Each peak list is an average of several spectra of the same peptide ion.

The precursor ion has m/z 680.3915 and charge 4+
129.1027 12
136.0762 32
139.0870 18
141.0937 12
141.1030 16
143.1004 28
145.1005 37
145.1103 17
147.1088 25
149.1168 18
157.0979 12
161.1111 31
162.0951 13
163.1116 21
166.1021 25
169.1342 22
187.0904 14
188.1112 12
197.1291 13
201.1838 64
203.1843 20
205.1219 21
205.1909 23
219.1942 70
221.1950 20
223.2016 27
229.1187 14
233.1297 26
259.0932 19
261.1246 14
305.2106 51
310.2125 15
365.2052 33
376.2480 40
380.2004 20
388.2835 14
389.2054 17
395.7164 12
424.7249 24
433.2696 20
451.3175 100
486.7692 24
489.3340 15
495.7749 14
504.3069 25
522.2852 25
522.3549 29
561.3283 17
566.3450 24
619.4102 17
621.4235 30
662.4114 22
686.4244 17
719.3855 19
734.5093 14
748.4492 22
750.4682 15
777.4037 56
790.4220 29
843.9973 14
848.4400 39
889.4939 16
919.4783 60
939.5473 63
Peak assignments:
136.0762,Y immonium
305.2106,tag ion
376.2480,b1
433.2696,b2
451.3175,y1
504.3069,b3
561.3283,b4
566.3450,y2
686.4244,y6^2
748.4492,int(DSLK[iTRAQ8plex])
777.4037,b6
843.9973,y9^2
848.4400,b7
919.4783,b8
939.5473,y5
Best match: [iTRAQ8plex]-AGAGTDAAIDSLK[iTRAQ8plex]PYLDK[iTRAQ8plex]
Confidence in the match: high
Theoretical neutral mass: 2717.5368 Da
Protein's organism: Escherichia coli
Order taken from the database: T5-D6, D10-L12, P14-L16

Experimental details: The sample derives from Escherichia coli. Dissociation method: HCD.